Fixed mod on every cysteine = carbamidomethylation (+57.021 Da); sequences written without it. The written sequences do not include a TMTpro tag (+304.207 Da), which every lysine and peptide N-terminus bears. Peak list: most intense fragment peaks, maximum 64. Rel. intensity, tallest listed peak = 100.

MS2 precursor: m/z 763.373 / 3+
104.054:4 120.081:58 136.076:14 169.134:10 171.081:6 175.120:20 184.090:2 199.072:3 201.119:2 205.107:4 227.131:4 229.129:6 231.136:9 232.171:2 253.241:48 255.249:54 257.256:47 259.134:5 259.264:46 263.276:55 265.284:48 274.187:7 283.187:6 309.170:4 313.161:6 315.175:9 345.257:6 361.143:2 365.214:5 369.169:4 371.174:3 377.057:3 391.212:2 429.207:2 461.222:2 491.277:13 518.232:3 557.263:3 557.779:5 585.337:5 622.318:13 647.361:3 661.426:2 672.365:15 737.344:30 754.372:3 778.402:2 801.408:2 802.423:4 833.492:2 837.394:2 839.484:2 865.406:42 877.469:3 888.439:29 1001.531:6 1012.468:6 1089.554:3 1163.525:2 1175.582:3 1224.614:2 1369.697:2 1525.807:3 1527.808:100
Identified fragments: 175.120 (y1), 274.187 (y2), 585.337 (y5), 672.365 (y6), 801.408 (y7), 888.439 (y8), 1001.531 (y9), 1175.582 (y11), 491.277 (b2), 622.318 (b3), 737.344 (b4), 865.406 (b5), 1012.468 (b6), 104.054 (Imm-M), 120.081 (Imm-F)
Top hit: ADMDQFTSSISESPVDVR
Posterior probability: 99%
Modified residues: only the fixed ones
Theoretical neutral mass: 2287.0963 Da
Intensity explained: 31%
Backbone bonds with an ion: 13 of 17
Residues the ladder does not order: A1-D2, P14-D16

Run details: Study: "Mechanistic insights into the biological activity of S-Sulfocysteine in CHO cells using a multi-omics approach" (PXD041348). The sample comes from Cricetulus griseus. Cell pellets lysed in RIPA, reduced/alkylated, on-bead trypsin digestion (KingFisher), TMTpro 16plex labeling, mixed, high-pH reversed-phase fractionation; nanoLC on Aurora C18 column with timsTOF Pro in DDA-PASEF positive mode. Sample details: run type: fraction series; strain: CHO-K1 GS; material: cells; extract: tryptic peptides, high pH reversed-phase fraction; fraction: fraction 2. Proteolytic enzyme: trypsin. The instrument in this experiment was timsTOF Pro.